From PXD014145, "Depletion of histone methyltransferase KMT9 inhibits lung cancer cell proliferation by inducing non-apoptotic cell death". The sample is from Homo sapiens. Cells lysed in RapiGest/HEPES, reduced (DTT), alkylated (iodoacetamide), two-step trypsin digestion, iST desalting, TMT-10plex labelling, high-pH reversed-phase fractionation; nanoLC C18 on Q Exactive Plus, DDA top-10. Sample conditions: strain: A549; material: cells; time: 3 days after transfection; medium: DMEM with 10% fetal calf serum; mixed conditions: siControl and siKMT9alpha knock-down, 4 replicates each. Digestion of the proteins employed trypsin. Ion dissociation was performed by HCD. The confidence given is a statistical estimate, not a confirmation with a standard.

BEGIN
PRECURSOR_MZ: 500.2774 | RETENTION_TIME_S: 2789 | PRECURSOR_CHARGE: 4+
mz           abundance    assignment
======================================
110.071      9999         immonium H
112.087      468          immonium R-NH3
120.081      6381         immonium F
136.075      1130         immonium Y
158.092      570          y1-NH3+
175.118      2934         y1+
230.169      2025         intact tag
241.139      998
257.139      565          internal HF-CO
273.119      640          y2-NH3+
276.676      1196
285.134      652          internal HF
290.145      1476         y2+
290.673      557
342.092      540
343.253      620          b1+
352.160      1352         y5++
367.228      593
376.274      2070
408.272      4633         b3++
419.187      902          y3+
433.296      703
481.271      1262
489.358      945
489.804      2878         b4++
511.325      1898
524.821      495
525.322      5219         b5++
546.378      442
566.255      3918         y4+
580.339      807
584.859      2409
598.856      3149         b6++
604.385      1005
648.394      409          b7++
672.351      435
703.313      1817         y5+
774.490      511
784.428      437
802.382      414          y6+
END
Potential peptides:
#1 [+229.1629]-LK[+229.1629]DYAFVHFEDR	0.99
Elemental formula: C88[13C]8H142N20[15N]2O24
Precursor mass error: +1.4 ppm
Matched intensity: 75%
Bond coverage: 10 of 11
Probable co-eluting peptide: [+229.1629]-HNVFGLDLK[+229.1629]/3 at m/z 500.97, with y1+ 376.27, b2+ 481.27, y2+ 489.36, b3+ 580.34, y3+ 604.39, y5+ 774.49, b5+ 784.43